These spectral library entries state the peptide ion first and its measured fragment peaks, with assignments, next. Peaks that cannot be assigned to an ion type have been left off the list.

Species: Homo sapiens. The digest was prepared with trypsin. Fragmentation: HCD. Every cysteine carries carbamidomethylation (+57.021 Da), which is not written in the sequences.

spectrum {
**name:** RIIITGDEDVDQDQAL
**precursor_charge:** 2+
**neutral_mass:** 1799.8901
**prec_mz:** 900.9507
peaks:
101.071:21% Imm-Q;
102.056:7% Imm-E;
132.102:14% y1;
187.144:10% int. IT-CO;
200.104:8% int. QA;
203.140:10% y2;
215.139:11% int. IT;
244.092:70% int. DQ;
270.193:10% b2;
313.185:12% y3-H2O;
315.129:19% int. DQA;
331.196:12% y3;
359.119:28% int. DQD;
372.151:12% int. QDQ;
383.276:38% b3;
468.364:14% a4;
487.176:14% int. DQDQ;
496.359:67% b4;
507.269:10% b9++;
597.409:25% b5;
614.321:8% b11++;
654.435:8% b6;
726.849:11% b13-H2O++;
735.856:12% b13++;
769.459:31% b7;
826.391:9% b15-H2O++;
835.402:41% b15++;
898.495:20% b8;
1013.525:94% b9;
1112.593:100% b10;
1227.619:64% b11;
1355.681:37% b12;
1470.709:38% b13;
1598.766:9% b14
}
Confidence: very strong, 99%